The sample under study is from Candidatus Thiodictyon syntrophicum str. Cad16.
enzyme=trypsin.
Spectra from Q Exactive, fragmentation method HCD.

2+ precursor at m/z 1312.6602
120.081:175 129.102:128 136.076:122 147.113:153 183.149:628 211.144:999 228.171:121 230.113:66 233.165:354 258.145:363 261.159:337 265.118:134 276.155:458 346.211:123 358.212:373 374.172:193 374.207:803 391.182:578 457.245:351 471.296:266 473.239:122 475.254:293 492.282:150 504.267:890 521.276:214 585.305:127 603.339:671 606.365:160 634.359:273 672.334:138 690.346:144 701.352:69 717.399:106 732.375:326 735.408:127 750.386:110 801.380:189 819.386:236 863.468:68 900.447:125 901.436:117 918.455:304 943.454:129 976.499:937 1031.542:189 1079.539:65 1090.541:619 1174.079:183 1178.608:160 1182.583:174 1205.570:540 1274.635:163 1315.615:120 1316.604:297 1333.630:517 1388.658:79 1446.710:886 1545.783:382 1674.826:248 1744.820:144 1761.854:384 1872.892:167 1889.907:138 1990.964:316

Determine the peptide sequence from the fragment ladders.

Since the precursor at m/z 1312.6602 has charge 2+, its neutral mass is 2623.306 Da.

Start at 19.018 (water plus a proton) and follow the y series from the C-terminus:
y1 147.113: +128.095 = K
y2 276.155: +129.042 = E
y3 391.182: +115.027 = D
y4 504.267: +113.085 = L/I
y5 603.339: +99.072 = V
y6 732.375: +129.036 = E
y8 976.499: +244.124 = a gap consistent with F + P, or L/I + M
y9 1090.541: +114.042 = N
y10 1205.570: +115.029 = D
y11 1333.630: +128.060 = Q
y12 1446.710: +113.080 = L/I
y13 1545.783: +99.073 = V
y14 1674.826: +129.043 = E
y15 1761.854: +87.028 = S
y16 1889.907: +128.053 = Q
y17 1990.964: +101.057 = T
From: last y ion; to: whole peptide (MH+); difference: 633.35 = a stretch of undetermined residues

Take a proton (1.007) as the start and read the b series from the N-terminus:
b2 261.159: +260.152 = a gap consistent with F + L/I
b3 358.212: +97.053 = P
b4 471.296: +113.084 = L/I
b5 634.359: +163.063 = Y
b6 735.408: +101.049 = T
b7 863.468: +128.060 = Q
b9 1079.539: +216.071 = a gap consistent with D + T, or E + S
b10 1178.608: +99.069 = V

These singly charged ions give only part of the sequence: [260.152 Da]PLYTQSEVLQDN[244.124 Da]EVLDEK. L stands for leucine or isoleucine, which have the same mass.

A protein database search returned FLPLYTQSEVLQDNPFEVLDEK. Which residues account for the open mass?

260.152: FL, 260.152 by calculation
244.124: PF, 244.121 by calculation
Whole peptide: calculated 2623.306 Da, measured 2623.306.

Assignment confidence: secure
Fragment annotation: {"Imm-F": 120.081, "y1-H2O": 129.102, "Imm-Y": 136.076, "y1": 147.113, "int. LP-CO": 183.149, "int. LP": 211.144, "int. TQ": 230.113, "a2": 233.165, "y2-H2O": 258.145, "b2": 261.159, "int. YT": 265.118, "y2": 276.155, "b3": 358.212, "int. PFE": 374.172, "int. PLY": 374.207, "y3": 391.182, "b4": 471.296, "int. PFEV": 473.239, "int. PLYT": 475.254, "y4": 504.267, "y5": 603.339, "a5": 606.365, "b5": 634.359, "int. PLYTQS": 690.346, "int. PFEVLD": 701.352, "b6-H2O": 717.399, "y6": 732.375, "b6": 735.408, "b7": 863.468, "y8": 976.499, "b9": 1079.539, "y9": 1090.541, "y20-NH3++": 1174.079, "b10": 1178.608, "y20++": 1182.583, "y10": 1205.570, "y11-H2O": 1315.615, "y11-NH3": 1316.604, "y11": 1333.630, "y12": 1446.710, "y13": 1545.783, "y14": 1674.826, "y15-NH3": 1744.820, "y15": 1761.854, "y16-NH3": 1872.892, "y16": 1889.907, "y17": 1990.964}